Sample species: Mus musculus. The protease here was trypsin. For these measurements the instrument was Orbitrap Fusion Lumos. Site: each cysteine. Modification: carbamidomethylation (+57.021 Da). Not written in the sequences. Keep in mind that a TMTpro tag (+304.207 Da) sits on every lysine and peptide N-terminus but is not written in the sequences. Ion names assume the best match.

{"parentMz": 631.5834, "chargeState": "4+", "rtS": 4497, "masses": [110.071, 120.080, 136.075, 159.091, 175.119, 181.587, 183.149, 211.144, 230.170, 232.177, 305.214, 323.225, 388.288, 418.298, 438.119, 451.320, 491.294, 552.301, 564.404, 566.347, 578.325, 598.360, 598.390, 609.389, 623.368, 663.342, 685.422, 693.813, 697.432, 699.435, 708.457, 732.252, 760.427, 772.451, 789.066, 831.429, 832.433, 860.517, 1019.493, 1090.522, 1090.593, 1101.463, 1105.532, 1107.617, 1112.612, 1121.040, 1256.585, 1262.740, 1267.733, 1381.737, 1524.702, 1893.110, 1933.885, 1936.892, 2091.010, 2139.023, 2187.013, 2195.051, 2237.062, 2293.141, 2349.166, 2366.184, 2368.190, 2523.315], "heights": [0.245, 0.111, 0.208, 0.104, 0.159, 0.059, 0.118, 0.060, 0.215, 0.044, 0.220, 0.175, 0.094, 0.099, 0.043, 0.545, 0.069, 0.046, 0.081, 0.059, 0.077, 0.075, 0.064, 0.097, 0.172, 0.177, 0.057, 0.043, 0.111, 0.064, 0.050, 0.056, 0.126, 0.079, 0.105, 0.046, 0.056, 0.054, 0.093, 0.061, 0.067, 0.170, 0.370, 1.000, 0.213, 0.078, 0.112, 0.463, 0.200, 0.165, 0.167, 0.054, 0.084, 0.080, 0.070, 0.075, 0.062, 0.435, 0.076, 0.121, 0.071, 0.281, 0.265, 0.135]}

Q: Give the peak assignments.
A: 451.320: y1+ | 305.214: whole tag | 136.075: imm(Y) | 1267.733: y8+ | 1524.702: b9-NH3+ | 2523.315: precursor+ | 1256.585: b7+ | 120.080: imm(F) | 159.091: imm(W) | 772.451: y4+ | 578.325: b2+ | 491.294: b1+ | 598.390: y2+ | 685.422: y3+

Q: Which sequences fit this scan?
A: WSYEDRDERPLSSFK, 99%
Likely interfering peptide: DGWPAMGIHGDK (3+, m/z 631.34): 566.347: y2+ | 623.368: y3+ | 663.342: b3+ | 760.427: y4+ | 831.429: b5+ | 1019.493: b7+